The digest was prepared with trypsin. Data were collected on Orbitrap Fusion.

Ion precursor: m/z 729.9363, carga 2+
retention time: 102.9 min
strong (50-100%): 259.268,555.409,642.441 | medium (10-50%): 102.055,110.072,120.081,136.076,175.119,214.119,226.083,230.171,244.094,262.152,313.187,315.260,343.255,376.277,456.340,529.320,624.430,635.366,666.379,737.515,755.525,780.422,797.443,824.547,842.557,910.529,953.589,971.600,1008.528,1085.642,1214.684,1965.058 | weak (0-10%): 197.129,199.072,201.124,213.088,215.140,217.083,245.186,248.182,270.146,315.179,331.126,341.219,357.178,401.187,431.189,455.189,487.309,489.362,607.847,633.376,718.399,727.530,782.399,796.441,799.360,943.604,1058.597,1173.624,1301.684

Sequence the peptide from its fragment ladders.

The neutral mass of the precursor (m/z 729.9363, 2+) is 1457.858 Da.

For the b series, read from the N-terminus and start from a proton (1.007):
b1 343.255: +342.248 = L/I with the terminal +229.16
b2 456.340: +113.085 = L/I
b3 555.409: +99.069 = V
b4 642.441: +87.032 = S
b5 755.525: +113.084 = L/I
b6 842.557: +87.032 = S
b7 971.600: +129.043 = E
b8 1085.642: +114.042 = N
b9 1214.684: +129.042 = E
Final b -> MH+ less water: 226.17 = a mass that would fit L/I + L/I

Sequence with mass gaps: (tmt)-LLVSLSENE[gap 226.17]. Any L could be I.

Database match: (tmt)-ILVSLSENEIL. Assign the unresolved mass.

IL weighs 226.168, for the gap of 226.17.
Calculated mass 1457.854 Da; observed 1457.858 Da.

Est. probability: 0.99
Annotated peaks:
y2 245.186
b1 343.255
b2 456.340
b3 555.409
b4 642.441
b5 755.525
b6 842.557
b7 971.600
b8 1085.642
b9 1214.684
b4-18 624.430
b5-18 737.515
b6-18 824.547
b7-18 953.589
a1 315.260
a5 727.530
a7 943.604
int. SE-18 199.072
int. SL 201.124
int. SE 217.083
int. EN-18 226.083
int. EN 244.094
int. SEN 331.126
int. NEI 357.178
imm. E 102.055
tag ion 230.171